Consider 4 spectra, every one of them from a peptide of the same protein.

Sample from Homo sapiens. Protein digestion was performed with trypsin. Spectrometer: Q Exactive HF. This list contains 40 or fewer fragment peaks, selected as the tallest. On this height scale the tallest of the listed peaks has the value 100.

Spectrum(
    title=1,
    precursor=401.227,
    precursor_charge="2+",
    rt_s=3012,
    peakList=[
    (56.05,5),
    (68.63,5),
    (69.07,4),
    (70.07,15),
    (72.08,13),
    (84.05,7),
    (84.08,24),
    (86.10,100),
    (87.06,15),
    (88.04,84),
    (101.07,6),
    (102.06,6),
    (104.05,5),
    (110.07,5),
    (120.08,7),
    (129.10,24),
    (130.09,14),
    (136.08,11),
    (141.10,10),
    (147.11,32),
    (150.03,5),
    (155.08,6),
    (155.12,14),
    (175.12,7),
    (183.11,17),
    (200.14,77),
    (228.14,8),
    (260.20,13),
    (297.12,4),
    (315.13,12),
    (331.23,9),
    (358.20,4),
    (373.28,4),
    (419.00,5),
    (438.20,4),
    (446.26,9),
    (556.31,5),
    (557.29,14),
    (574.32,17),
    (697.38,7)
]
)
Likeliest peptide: NIQDALK (99%)
Annotation: 147.11 = y1, 260.20 = y2, 331.23 = y3, 446.26 = y4, 574.32 = y5, 228.14 = b2, 129.10 = y1-H2O, 130.09 = y1-NH3, 556.31 = y5-H2O, 557.29 = y5-NH3, 87.06 = a1, 200.14 = a2, 315.13 = int QDA, 84.05 = Q-NH3 immonium, 84.08 = K-NH3 immonium, 86.10 = L/I immonium, 88.04 = D immonium, 101.07 = Q immonium

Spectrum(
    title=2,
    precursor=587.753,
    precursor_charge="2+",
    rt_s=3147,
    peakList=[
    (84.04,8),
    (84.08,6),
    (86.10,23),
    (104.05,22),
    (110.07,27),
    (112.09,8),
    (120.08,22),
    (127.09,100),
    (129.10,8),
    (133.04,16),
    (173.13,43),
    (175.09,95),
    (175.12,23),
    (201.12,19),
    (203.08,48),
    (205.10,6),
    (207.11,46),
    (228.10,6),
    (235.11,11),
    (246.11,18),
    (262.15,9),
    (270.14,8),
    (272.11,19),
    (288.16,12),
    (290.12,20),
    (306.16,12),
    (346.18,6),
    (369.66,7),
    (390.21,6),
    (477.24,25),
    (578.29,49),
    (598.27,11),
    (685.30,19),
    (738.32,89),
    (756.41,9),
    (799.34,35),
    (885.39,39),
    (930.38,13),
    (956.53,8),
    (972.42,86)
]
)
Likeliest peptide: AMSFC(cam)TSQSR (99%)
Annotation: 175.12 = y1, 262.15 = y2, 390.21 = y3, 477.24 = y4, 578.29 = y5, 738.32 = y6, 369.66 = y6++, 885.39 = y7, 972.42 = y8, 203.08 = b2, 290.12 = b3, 272.11 = b3-H2O, 175.09 = a2, 207.11 = int SF-CO, 235.11 = int SF, 84.04 = Q-NH3 immonium, 104.05 = M immonium, 112.09 = R-NH3 immonium, 120.08 = F immonium, 133.04 = C(cam) immonium

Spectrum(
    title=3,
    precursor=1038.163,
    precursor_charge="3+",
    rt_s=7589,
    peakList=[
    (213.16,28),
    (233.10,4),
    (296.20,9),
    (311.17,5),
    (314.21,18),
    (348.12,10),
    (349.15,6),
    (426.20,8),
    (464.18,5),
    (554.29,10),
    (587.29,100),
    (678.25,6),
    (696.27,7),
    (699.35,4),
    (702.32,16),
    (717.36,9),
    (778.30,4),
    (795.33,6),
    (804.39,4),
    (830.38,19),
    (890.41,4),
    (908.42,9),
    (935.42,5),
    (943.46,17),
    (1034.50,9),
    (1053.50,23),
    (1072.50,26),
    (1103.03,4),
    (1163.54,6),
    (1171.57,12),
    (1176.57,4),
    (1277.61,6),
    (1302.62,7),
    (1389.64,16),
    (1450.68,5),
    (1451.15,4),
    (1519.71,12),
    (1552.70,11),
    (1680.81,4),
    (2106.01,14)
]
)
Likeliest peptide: IVTMDSNFVPVNDKYSMVELQDPNSNR (99%)
Annotation: 587.29 = y5, 702.32 = y6, 830.38 = y7, 943.46 = y8, 1072.50 = y9, 1171.57 = y10, 1302.62 = y11, 1389.64 = y12, 1552.70 = y13, 1680.81 = y14, 2106.01 = y18, 1053.50 = y18++, 1103.03 = y19++, 1176.57 = y20++, 1450.68 = y25++, 213.16 = b2, 314.21 = b3, 908.42 = b8, 296.20 = b3-H2O, 890.41 = b8-H2O, 233.10 = int TM, 311.17 = int PVN, 348.12 = int TMD, 349.15 = int SNF, 426.20 = int PVND, 464.18 = int DSNF, 554.29 = int PVNDK, 717.36 = int PVNDKY

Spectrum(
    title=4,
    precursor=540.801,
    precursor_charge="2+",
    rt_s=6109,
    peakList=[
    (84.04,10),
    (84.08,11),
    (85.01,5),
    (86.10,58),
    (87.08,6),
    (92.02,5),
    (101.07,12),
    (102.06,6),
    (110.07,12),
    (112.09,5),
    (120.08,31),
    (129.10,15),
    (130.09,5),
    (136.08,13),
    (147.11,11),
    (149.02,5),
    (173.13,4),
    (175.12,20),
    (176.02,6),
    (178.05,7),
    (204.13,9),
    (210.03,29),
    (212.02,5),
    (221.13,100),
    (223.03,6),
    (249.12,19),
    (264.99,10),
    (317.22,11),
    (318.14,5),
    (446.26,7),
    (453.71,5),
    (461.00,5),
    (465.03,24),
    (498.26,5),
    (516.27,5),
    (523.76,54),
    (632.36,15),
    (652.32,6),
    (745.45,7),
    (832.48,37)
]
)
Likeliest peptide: TFSLSVEIGK (99%)
Annotation: 147.11 = y1, 204.13 = y2, 317.22 = y3, 446.26 = y4, 632.36 = y6, 745.45 = y7, 832.48 = y8, 249.12 = b2, 129.10 = y1-H2O, 130.09 = y1-NH3, 318.14 = b3-H2O, 221.13 = a2, 84.04 = E-H2O immonium, 84.08 = K-NH3 immonium, 86.10 = L/I immonium, 102.06 = E immonium, 120.08 = F immonium

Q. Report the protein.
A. Alpha-2-macroglobulin-like protein 1 (A2ML1, A8K2U0).

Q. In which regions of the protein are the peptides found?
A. IVTMDSNFVPVNDKYSMVELQDPNSNR (141-167), AMSFCTSQSR (765-774), NIQDALK (1058-1064), TFSLSVEIGK (1326-1335).

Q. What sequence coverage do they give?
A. The protein has 1454 residues and they cover 54 of them (4%).